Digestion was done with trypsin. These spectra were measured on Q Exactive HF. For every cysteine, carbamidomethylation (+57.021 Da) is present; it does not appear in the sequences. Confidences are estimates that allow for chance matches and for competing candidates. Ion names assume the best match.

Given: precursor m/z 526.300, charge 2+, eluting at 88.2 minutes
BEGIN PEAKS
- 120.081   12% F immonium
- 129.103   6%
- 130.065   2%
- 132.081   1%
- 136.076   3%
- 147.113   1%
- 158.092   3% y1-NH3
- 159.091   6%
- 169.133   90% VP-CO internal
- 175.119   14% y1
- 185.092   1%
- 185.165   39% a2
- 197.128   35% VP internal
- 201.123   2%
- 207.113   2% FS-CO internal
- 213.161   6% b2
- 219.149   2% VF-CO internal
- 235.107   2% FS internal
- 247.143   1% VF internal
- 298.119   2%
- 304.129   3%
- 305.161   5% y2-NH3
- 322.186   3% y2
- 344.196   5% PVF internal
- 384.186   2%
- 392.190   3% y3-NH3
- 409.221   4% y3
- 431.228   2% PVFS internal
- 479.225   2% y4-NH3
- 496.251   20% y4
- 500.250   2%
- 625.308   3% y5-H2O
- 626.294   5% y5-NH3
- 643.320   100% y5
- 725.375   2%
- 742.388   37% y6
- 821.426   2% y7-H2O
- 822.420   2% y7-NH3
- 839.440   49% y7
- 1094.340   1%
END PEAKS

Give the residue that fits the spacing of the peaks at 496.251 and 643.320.
It works out to 147.069, which fits phenylalanine (F) (residue mass 147.068).

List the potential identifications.
LVPVFSSFR
P(correct): 99%
Alternative assignments: nothing close

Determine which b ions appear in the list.
b2.

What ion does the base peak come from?
m/z 643.320 is due to y5, that is, the last 5 residues (FSSFR), charge 1+.

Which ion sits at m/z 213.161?
Peak at m/z 213.161, assigned b2: the first 2 residues (LV), charge 1+.

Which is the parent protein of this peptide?
Eukaryotic translation initiation factor 3 subunit A (tif32, Q4WJQ1), residues 785 to 793.